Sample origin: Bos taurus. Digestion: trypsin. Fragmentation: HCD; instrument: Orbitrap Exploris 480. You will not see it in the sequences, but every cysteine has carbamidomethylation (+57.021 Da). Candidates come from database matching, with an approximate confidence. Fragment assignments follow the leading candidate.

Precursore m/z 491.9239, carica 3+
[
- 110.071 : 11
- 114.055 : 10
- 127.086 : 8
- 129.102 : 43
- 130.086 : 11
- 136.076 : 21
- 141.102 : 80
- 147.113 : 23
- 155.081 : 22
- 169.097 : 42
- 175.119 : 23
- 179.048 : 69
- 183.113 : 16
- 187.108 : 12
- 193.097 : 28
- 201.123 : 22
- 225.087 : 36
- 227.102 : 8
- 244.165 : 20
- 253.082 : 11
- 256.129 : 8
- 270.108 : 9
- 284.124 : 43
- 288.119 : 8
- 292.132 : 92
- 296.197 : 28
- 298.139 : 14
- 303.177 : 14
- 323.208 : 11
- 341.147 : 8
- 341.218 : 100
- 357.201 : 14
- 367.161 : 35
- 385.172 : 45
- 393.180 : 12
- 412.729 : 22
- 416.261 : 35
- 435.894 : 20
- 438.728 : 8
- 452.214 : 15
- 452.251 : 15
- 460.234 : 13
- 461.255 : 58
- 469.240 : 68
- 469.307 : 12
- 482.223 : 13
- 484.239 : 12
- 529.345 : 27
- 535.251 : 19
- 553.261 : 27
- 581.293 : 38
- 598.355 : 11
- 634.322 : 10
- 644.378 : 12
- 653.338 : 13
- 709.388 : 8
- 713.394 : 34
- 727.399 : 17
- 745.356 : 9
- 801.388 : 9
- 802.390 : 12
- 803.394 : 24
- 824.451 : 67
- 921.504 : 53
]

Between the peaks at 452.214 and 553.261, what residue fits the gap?
The match is threonine (T): gap 101.047, residue mass 101.048.

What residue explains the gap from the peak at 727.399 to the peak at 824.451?
The distance between the peaks is 97.052, which fits the residue mass of proline (P), 97.053.

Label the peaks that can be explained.
129.10	y(1)-H2O
130.09	y(1)-NH3
141.10	a(2)
147.11	y(1)
169.10	b(2)
244.17	y(2)
270.11	int GET-H2O
284.12	int PGE
288.12	int GET
323.21	y(3)-H2O
341.22	y(3)
385.17	int PGET
412.73	y(7)^2
435.89	y(12)^3
452.21	b(5)
452.25	y(8)-H2O^2
461.26	y(8)^2
482.22	int PGETP
484.24	int PEEK
535.25	b(6)-H2O
553.26	b(6)
581.29	int PPEEK
598.36	y(5)
653.34	y(12)^2
709.39	y(6)-H2O
727.40	y(6)
824.45	y(7)
921.50	y(8)

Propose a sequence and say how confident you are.
PAPGETPPEEKPPK 0.99